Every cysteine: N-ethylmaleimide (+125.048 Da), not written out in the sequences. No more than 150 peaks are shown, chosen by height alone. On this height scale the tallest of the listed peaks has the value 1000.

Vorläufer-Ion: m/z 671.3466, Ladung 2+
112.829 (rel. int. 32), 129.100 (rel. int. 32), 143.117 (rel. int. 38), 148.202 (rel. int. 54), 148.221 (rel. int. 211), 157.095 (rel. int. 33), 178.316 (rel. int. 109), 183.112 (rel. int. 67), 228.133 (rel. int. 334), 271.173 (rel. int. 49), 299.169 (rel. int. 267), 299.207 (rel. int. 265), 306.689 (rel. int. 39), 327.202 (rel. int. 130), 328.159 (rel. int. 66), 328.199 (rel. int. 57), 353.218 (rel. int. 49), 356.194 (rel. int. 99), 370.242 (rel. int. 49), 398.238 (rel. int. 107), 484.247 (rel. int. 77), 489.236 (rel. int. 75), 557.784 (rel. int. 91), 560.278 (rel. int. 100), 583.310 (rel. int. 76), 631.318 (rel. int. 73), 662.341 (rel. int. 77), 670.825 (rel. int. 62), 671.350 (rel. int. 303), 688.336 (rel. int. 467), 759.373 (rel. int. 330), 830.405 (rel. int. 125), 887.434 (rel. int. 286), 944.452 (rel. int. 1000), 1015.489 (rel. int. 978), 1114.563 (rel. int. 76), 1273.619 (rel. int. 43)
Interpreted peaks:
mz,ion
129.100,a(2)+
157.095,b(2)+
228.133,b(3)+
299.169,int(GAVA)
299.207,a(4)+
327.202,b(4)+
370.242,a(5)+
398.238,b(5)+
489.236,y(5)+
557.784,y(14)++
560.278,y(6)+
583.310,b(8)+
631.318,y(7)+
662.341,p-H2O++
671.350,p++
688.336,y(8)+
759.373,y(9)+
830.405,y(10)+
887.434,y(11)+
944.452,y(12)+
1015.489,y(13)+
1114.563,y(14)+
First choice: VGAVAGGAAGAAGEAGR, 99%
Chemical formula: C54H92N20O20
Theoretical neutral mass: 1340.6797 Da
Mass error: -0.8 ppm
Matched intensity: 83%
Source protein: BY PROTMAP: gi|472581057|gb|EMS18812.1| ubiquitin-protein ligase Sel1/Ubx2 [Rhodosporidium toruloides NP11] gi|647403173|emb|CDR49331.1| RHTO0S25e01464g1_1 [Rhodosporidium toruloides] (FGENESH: predicted gene_9.370, A0A0K3CJR6)
Organism: Rhodotorula toruloides
Measured neutral mass: 1340.679 Da
Order not shown by the fragments: V1-G2, G13-R17

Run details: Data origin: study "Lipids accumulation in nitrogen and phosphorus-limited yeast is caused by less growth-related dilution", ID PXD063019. The study's record names Yarrowia lipolytica and Rhodotorula toruloides. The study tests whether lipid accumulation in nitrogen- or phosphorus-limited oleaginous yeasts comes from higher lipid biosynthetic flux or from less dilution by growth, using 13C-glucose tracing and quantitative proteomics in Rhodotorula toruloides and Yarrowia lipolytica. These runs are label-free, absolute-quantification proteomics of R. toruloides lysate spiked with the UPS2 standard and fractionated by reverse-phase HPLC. The sample: strain: IFO0880; material: cells; method: label-free data-dependent acquisition, Orbitrap Fusion Lumos. Enzyme used for proteolysis: trypsin. Fragmented by HCD.